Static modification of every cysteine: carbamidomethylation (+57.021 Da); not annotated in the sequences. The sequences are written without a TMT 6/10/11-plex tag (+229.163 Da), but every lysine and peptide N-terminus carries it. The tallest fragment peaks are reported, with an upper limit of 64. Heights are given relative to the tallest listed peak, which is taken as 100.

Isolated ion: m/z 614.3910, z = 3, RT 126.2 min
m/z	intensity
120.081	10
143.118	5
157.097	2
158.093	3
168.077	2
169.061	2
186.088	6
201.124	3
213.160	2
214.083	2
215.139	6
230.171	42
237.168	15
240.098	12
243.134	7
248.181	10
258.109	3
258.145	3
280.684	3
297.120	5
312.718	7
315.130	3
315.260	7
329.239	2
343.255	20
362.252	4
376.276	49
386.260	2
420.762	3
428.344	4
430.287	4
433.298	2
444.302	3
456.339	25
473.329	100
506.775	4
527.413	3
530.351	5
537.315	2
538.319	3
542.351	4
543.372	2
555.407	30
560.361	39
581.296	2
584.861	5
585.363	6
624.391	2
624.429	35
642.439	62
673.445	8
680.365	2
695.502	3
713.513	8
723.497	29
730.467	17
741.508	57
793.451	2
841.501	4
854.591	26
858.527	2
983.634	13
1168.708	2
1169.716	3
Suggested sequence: LLVSVLEQGLSPK
Reliability: 0.99
Not ruled out: none found
Modified residues: only the fixed ones
Theoretical neutral mass: 1840.1439 Da
Precursor error: +3.9 ppm
Cleavages seen: 12 of 12
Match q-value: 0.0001
Organism: Mus musculus
Precursor neutral mass: 1840.151 Da
Stretches of unproven order: none
Peak annotations:
  376.276 y1
  473.329 y2
  237.168 y2(2+)
  560.361 y3
  280.684 y3(2+)
  673.445 y4
  730.467 y5
  858.527 y6
  343.255 b1
  456.339 b2
  555.407 b3
  642.439 b4
  741.508 b5
  854.591 b6
  983.634 b7
  1168.708 b9
  542.351 y3-18
  841.501 y6-17
  420.762 y6-18(2+)
  624.429 b4-18
  723.497 b5-18
  315.260 a1
  428.344 a2
  527.413 a3
  713.513 a5
  158.093 internal QG-28
  186.088 internal QG
  201.124 internal LS
  213.160 internal LV
  215.139 internal LE-28
  240.098 internal EQ-18
  243.134 internal LE
  258.109 internal EQ
  258.145 internal GLS
  297.120 internal EQG-18
  315.130 internal EQG
  230.171 cleaved tag
  1169.716 b9 iso1

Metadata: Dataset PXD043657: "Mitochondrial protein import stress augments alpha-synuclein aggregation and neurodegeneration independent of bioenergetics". Sample organism: Mus musculus. The peptides result from digestion with trypsin. Instrument | Orbitrap Fusion Lumos.